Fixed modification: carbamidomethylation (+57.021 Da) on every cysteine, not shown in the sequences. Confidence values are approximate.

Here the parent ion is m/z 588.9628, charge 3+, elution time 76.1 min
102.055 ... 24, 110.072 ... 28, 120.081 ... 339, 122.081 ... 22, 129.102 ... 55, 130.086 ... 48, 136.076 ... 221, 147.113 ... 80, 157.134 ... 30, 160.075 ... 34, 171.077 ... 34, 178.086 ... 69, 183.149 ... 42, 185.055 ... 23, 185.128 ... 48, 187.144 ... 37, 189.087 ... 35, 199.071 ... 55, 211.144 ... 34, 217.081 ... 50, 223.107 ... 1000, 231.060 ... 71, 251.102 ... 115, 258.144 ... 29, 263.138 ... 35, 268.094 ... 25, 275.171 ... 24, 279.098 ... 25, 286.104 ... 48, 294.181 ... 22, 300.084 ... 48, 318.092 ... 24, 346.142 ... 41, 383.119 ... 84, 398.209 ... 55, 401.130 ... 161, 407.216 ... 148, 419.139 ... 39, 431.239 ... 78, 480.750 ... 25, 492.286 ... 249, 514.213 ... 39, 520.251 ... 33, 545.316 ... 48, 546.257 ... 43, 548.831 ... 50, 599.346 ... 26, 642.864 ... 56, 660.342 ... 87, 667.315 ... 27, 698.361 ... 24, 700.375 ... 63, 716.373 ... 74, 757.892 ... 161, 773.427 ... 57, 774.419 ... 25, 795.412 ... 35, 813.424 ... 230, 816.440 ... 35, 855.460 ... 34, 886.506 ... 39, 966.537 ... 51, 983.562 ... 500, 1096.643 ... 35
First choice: SYDDSTLPLIDRNQK (prob. 99%)
Modified residues: none | Elemental formula: C75H121N21O28 | Mass error: -1.4 ppm | Share of listed intensity explained: 62% | Organism: Homo sapiens | Measured neutral mass: 1763.867 Da
Marked peaks:
102.055 ... 24 "?", 110.072 ... 28 "?", 120.081 ... 339 "?", 122.081 ... 22 "?", 129.102 ... 55 "y1-H2O", 130.086 ... 48 "y1-NH3", 136.076 ... 221 "Imm-Y", 147.113 ... 80 "y1", 157.134 ... 30 "?", 160.075 ... 34 "?", 171.077 ... 34 "ST-H2O internal", 178.086 ... 69 "?", 183.149 ... 42 "LP-CO internal", 185.055 ... 23 "?", 185.128 ... 48 "?", 187.144 ... 37 "?", 189.087 ... 35 "ST internal", 199.071 ... 55 "?", 211.144 ... 34 "LP internal", 217.081 ... 50 "?", 223.107 ... 1000 "a2", 231.060 ... 71 "DD internal", 251.102 ... 115 "b2", 258.144 ... 29 "y2-NH3", 263.138 ... 35 "?", 268.094 ... 25 "?", 275.171 ... 24 "y2", 279.098 ... 25 "YD internal", 286.104 ... 48 "?", 294.181 ... 22 "?", 300.084 ... 48 "DDS-H2O internal", 318.092 ... 24 "DDS internal", 346.142 ... 41 "?", 383.119 ... 84 "?", 398.209 ... 55 "?", 401.130 ... 161 "?", 407.216 ... 148 "?", 419.139 ... 39 "DDST internal", 431.239 ... 78 "?", 480.750 ... 25 "?", 492.286 ... 249 "y8++", 514.213 ... 39 "?", 520.251 ... 33 "?", 545.316 ... 48 "y4", 546.257 ... 43 "?", 548.831 ... 50 "y9++", 599.346 ... 26 "y10++", 642.864 ... 56 "y11++", 660.342 ... 87 "y5", 667.315 ... 27 "?", 698.361 ... 24 "?", 700.375 ... 63 "y12++", 716.373 ... 74 "?", 757.892 ... 161 "y13++", 773.427 ... 57 "y6", 774.419 ... 25 "?", 795.412 ... 35 "?", 813.424 ... 230 "?", 816.440 ... 35 "?", 855.460 ... 34 "?", 886.506 ... 39 "y7", 966.537 ... 51 "y8-NH3", 983.562 ... 500 "y8", 1096.643 ... 35 "y9"

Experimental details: In terms of species, the sample is from Homo sapiens. The fragmentation method was HCD.